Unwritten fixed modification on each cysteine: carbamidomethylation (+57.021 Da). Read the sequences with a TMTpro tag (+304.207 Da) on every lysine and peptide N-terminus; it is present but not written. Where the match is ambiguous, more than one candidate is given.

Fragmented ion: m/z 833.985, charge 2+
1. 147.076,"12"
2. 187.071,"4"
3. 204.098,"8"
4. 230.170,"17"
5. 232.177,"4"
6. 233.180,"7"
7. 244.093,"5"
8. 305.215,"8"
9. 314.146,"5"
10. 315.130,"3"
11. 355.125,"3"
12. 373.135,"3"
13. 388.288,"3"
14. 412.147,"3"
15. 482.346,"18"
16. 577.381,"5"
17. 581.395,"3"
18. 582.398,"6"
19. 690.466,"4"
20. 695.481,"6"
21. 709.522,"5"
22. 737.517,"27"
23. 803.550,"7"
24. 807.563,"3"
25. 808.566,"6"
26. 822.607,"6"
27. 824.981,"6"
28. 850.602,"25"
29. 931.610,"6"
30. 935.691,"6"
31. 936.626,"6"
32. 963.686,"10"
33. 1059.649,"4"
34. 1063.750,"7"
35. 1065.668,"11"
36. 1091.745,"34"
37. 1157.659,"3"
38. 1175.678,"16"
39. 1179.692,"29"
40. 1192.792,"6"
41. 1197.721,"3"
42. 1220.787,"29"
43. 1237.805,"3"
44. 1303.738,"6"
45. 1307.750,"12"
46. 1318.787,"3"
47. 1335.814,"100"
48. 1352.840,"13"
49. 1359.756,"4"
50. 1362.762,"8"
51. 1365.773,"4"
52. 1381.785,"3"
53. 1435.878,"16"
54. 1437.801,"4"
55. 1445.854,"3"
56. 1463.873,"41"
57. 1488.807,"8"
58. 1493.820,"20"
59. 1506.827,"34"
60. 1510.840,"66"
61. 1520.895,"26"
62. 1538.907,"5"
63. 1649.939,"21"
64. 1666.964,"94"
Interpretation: KLLQEDQGQ (prob. 99%)
Theoretical neutral mass: 1665.9547 Da
Explained intensity: 56%
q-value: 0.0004
Neutral mass: 1665.955 Da
Residues the ladder does not order: none
Peak labels: 147.076 y1 | 187.071 y2-NH3 | 204.098 y2 | 305.215 tag ion | 314.146 y3-H2O | 315.130 y3-NH3 | 355.125 int. QED-H2O | 373.135 int. QED | 709.522 a1 | 737.517 b1 | 822.607 a2 | 824.981 parent-H2O²⁺ | 850.602 b2 | 935.691 a3 | 963.686 b3 | 1063.750 a4 | 1091.745 b4 | 1192.792 a5 | 1220.787 b5 | 1318.787 b6-NH3 | 1335.814 b6 | 1435.878 a7 | 1445.854 b7-H2O | 1463.873 b7 | 1520.895 b8 | 1666.964 parent

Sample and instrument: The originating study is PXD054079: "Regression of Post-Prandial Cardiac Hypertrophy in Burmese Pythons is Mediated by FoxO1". Species sampled: Python bivittatus. Sample details: material: heart ventricle tissue; mixed: pooled feeding timepoints (TMT multiplex). Peptides were produced with trypsin as the protease. Measured on Q Exactive HF-X. Charge deconvolution was applied to those fragments whose charge was readable.